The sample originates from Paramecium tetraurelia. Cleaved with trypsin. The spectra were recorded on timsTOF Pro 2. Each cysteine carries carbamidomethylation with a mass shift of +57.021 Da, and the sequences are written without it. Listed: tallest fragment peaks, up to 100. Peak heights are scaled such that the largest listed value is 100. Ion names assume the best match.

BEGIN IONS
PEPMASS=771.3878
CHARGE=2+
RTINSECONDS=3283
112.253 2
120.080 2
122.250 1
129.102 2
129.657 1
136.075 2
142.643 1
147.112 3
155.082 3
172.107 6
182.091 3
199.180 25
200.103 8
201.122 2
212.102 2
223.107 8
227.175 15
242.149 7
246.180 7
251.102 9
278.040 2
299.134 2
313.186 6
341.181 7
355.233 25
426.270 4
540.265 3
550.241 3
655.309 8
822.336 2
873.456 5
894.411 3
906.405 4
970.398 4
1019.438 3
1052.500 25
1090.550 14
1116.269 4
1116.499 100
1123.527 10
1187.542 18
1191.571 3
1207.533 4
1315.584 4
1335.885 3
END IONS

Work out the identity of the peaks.
* 147.112 = y1 +K
* 246.180 = y2 +V
* 655.309 = y5 +FM(ox)D
* 1019.438 = y8 +NSY
* 1116.499 = y9 +P
* 1187.542 = y10 +A
* 1315.584 = y11 +Q
* 227.175 = b2 +LI
* 355.233 = b3 +Q
* 426.270 = b4 +A
* 129.102 = y1-H2O
* 1052.500 = y9-CH4SO
* 550.241 = y9-NH3^2
* 199.180 = a2
* 172.107 = internal QA-CO
* 200.103 = internal QA
* 212.102 = internal PN
* 223.107 = internal SY-CO
* 242.149 = internal IQ
* 251.102 = internal SY
* 299.134 = internal PNS
* 313.186 = internal IQA
* 120.080 = immonium F
* 136.075 = immonium Y

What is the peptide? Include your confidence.
LIQAPNSYFM(ox)DVK
Confidence: 0.99
Also possible: none in contention

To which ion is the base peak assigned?
Ion y9 is the peak at m/z 1116.499: the last 9 residues (PNSYFMDVK), charge 1+.

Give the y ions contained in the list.
y1, y2, y5, y8, y9, y10 and y11.